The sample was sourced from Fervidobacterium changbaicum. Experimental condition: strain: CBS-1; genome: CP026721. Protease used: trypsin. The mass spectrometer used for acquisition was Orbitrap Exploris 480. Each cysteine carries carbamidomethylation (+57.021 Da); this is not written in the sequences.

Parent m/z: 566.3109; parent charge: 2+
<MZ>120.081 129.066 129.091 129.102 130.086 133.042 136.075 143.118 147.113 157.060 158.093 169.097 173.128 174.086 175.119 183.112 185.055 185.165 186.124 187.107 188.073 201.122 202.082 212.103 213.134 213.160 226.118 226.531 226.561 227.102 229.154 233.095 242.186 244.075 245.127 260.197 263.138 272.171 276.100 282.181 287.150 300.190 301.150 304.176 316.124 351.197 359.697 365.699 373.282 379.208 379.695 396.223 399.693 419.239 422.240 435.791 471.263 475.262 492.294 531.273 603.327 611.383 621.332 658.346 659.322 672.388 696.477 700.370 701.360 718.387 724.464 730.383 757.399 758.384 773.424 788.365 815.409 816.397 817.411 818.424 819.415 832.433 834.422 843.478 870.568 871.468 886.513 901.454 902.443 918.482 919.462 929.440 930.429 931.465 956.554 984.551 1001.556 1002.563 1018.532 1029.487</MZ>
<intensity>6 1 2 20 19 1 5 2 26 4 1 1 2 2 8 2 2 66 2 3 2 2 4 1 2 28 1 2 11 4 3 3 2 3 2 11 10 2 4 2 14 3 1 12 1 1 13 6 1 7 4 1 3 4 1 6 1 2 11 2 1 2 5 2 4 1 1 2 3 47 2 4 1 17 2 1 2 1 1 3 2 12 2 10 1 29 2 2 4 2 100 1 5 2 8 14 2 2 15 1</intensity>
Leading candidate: IVSNPQ[+0.9840]LGFR (secure)
PTMs: deamidation on Q6 | Elemental formula: C51H82N14O15 | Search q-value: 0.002 | Protein: ABC transporter substrate-binding protein (CBS1_04840, A0ABX5QRL8) | Order not shown by the fragments: G8-F9
Ions assigned: [(919.462, "y(8)"), (185.165, "a(2)"), (718.387, "y(6)"), (213.160, "b(2)"), (1018.532, "y(9)"), (359.697, "y(6)(2+)"), (832.433, "y(7)"), (304.176, "y(2)-H2O"), (492.294, "y(4)"), (175.119, "y(1)"), (379.208, "y(3)"), (120.081, "Imm-F"), (621.332, "y(5)"), (202.082, "internal SN"), (227.102, "internal PQ[+0.9840]"), (902.443, "y(8)-NH3"), (300.190, "b(3)"), (701.360, "y(6)-NH3"), (187.107, "internal VS"), (174.086, "internal SN-CO"), (815.409, "y(7)-NH3"), (901.454, "y(8)-H2O"), (282.181, "b(3)-H2O"), (475.262, "y(4)-NH3"), (301.150, "internal VSN"), (169.097, "internal VS-H2O"), (158.093, "y(1)-NH3"), (212.103, "internal NP"), (396.223, "b(4)-H2O")]